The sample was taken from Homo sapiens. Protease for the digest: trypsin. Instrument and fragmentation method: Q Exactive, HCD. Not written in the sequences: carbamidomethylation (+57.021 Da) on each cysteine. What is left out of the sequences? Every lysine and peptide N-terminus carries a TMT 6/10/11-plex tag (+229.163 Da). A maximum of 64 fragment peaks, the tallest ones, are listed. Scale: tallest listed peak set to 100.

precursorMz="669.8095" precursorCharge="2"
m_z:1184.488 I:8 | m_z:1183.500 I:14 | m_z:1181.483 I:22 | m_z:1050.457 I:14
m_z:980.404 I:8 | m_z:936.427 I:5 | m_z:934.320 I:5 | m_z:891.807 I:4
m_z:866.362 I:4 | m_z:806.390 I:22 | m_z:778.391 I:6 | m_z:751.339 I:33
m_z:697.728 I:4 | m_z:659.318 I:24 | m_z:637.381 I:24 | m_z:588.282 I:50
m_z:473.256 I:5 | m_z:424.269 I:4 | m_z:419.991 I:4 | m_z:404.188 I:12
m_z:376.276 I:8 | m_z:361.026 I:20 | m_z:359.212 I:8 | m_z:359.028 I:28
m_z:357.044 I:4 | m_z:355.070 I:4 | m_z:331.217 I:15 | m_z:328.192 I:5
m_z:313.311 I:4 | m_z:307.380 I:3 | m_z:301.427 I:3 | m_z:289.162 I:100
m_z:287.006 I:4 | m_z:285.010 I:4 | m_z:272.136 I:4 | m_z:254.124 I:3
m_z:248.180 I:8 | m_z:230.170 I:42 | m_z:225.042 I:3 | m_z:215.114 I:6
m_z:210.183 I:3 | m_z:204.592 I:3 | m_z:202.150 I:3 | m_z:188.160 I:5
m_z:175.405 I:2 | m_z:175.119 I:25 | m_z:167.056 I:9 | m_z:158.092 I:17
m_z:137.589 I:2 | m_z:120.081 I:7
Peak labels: 175.119: y1+ | 289.162: y3+ | 404.188: y4+ | 751.339: y7+ | 866.362: y8+ | 980.404: y9+ | 359.212: b1+ | 473.256: b2+ | 588.282: b3+ | 659.318: b4+ | 806.390: b5+ | 1050.457: b7+ | 158.092: y1-NH3+ | 215.114: y2-NH3+ | 272.136: y3-NH3+ | 331.217: a1+ | 778.391: a5+ | 120.081: immonium F | 230.170: whole tag
Call: ENDAFEDGGR (0.99)
Formula: C52[13C]4H84N15[15N]O22 | Explained intensity: 65% | Backbone bonds with an ion: 8 of 9 | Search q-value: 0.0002 | Source protein: Optineurin (OPTN, Q96CV9) | Position in protein: 502-511 | Precursor neutral mass: 1337.604 Da